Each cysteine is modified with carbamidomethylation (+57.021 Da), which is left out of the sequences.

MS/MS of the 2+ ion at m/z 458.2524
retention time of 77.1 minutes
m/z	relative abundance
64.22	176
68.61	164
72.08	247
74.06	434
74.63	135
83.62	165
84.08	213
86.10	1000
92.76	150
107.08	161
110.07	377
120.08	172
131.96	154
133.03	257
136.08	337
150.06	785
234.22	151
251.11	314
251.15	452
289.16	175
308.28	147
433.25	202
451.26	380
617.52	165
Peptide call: HLSLLTTM, confident
Mods: none
Molecular formula: C40H70N10O12S
Calculated monoisotopic mass: 914.4895 Da
Precursor error: +0.8 ppm
Explained intensity: 57%
Bond coverage: 4 of 7
Protein: Vitamin D-binding protein (Gc, P21614)
Location: 208-215
Precursor neutral mass: 914.490 Da
Specificity: one end was not made by the enzyme
Residues whose order the peaks leave open: H1-L2, S3-L4, L5-T6
Peak annotations: 86.10 (L/I immonium), 150.06 (y1), 251.15 (b2), 74.06 (T immonium), 451.26 (b4), 110.07 (H immonium), 251.11 (y2), 433.25 (b4-H2O)

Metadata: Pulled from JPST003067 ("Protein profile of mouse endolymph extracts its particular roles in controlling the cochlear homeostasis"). Source organism: Mus musculus. Protease for the digest: trypsin. Data were collected on Q Exactive.